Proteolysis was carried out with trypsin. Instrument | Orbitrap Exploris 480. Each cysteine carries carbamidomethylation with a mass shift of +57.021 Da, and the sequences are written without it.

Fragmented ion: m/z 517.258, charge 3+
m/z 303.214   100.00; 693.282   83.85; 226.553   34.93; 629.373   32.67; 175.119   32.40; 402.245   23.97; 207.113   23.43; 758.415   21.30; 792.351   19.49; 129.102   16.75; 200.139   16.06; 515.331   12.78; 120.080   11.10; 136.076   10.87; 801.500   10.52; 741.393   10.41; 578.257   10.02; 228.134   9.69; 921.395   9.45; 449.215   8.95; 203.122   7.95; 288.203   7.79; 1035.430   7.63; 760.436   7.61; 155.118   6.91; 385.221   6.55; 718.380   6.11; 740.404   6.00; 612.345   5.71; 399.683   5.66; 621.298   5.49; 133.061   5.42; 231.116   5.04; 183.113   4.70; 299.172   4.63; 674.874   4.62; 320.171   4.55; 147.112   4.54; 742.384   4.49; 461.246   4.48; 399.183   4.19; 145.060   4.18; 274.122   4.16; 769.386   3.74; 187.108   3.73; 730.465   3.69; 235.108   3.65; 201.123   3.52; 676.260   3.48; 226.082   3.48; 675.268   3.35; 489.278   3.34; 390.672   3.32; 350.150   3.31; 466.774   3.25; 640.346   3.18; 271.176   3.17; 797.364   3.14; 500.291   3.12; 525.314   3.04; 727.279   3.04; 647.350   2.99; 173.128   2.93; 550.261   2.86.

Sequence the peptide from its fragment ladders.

Converting the precursor at m/z 517.258 (3+) to neutral mass gives 1548.752 Da.

Starting from water plus a proton (19.018), the y series reads from the C-terminus:
y1 175.119: +156.101 = R
y2 288.203: +113.084 = L/I
y3 402.245: +114.042 = N
y4 515.331: +113.086 = L/I
y5 629.373: +114.042 = N
y6 758.415: +129.042 = E
The last y ion falls 791.34 short of MH+, which corresponds to a stretch of undetermined residues

Series: b; read from: N-terminus; start: a proton (1.007):
b2 320.171: +319.164 = a gap (could be R + Y, in either order)
b3 449.215: +129.044 = E
b4 578.257: +129.042 = E
b5 693.282: +115.025 = D
b6 792.351: +99.069 = V
b7 921.395: +129.044 = E
b8 1035.430: +114.035 = N

Result: (319.164 Da)EEDVENLNLR, incomplete where a mass is shown. L = Leu or Ile.

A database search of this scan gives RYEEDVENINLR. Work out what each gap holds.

RY accounts for the 319.164 gap (calc. 319.164).
The whole peptide comes to 1548.753 Da, against 1548.752 measured.

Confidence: 99%
Identified fragments: [(136.08, "imm. Y"), (175.12, "y1"), (200.14, "internal NI-CO"), (228.13, "internal NI"), (271.18, "y2-NH3"), (288.20, "y2"), (320.17, "b2"), (385.22, "y3-NH3"), (402.25, "y3"), (449.22, "b3"), (515.33, "y4"), (550.26, "a4"), (578.26, "b4"), (612.35, "y5-NH3"), (629.37, "y5"), (675.27, "b5-H2O"), (676.26, "b5-NH3"), (693.28, "b5"), (740.40, "y6-H2O"), (741.39, "y6-NH3"), (758.42, "y6"), (792.35, "b6"), (921.40, "b7"), (1035.43, "b8")]